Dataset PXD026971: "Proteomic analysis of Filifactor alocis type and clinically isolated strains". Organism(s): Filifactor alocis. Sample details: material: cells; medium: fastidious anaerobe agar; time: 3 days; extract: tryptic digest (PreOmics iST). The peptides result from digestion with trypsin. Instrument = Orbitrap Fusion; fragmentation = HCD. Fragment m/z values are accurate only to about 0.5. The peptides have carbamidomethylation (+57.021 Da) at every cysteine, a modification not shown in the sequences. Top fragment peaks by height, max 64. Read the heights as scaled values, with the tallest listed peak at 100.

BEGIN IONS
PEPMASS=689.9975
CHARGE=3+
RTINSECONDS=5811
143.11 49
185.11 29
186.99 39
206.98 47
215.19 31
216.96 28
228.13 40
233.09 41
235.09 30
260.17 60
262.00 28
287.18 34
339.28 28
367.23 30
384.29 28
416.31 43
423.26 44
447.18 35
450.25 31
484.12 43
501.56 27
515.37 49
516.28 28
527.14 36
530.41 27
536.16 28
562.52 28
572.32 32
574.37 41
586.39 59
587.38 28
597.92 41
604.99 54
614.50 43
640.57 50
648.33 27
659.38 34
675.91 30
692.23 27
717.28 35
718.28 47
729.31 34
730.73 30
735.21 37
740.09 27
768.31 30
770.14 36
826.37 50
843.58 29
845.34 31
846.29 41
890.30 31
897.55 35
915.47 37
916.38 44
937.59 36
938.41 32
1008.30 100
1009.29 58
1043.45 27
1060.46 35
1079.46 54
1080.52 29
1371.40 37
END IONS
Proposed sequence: AVDPATAAEYAYQMYYLK - near certain, 99%
PTMs: none
Molecular formula: C96H138N20O29S
Calculated mass: 2066.9659 Da
Matched intensity: 21%
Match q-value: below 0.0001
Protein: ABC transporter, substrate-binding protein, family 5 (HMPREF0389_00804, D6GQ29)
Residues: 124-141
Species: Filifactor alocis
Measured neutral mass: 2066.971 Da
Labelled peaks: 260.17 y2 | 423.26 y3 | 586.39 y4 | 717.28 y5 | 845.34 y6 | 1079.46 y8 | 843.58 y14^2 | 826.37 b9 | 1060.46 b11 | 143.11 a2 | 587.38 y4 iso1 | 1080.52 y8 iso1